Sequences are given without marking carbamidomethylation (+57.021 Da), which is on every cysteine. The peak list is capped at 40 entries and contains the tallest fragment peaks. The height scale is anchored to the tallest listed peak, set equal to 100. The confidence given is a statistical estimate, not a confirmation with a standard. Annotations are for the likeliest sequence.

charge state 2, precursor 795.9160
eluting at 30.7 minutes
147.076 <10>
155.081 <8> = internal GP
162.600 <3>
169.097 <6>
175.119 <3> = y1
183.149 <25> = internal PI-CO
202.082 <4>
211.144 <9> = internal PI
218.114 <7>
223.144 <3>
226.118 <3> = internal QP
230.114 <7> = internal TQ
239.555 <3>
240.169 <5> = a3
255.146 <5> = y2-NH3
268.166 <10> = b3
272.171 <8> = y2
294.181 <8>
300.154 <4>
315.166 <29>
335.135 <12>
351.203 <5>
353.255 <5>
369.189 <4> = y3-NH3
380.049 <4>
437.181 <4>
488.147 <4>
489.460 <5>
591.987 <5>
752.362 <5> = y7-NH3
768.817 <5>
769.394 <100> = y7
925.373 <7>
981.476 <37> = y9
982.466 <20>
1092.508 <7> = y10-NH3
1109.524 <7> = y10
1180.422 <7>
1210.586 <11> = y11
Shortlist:
#1 LGPITQPDPTANNPR, probability 0.99
Formula: C68H111N21O23
Mass error: +0.8 ppm
Source protein: Polyphenol oxidase 1 (MMYC01_208407, A0A175VVW2)
Position in protein: 68-82
Residues whose order the peaks leave open: L1-P3, P7-D8, P9-N13

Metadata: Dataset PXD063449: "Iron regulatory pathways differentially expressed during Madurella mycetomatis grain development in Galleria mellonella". The sample was obtained from Madurella mycetomatis. Experimental condition: strain: MM55; material: mycelia; treatment: iron limitation; time: 7 days; medium: iron-deplete yeast nitrogen base with glucose and glutamine, pH 6.5; extract: SDS lysate, FASP tryptic digest. Cleavage enzyme: trypsin. Instrument = Q Exactive; fragmentation = HCD.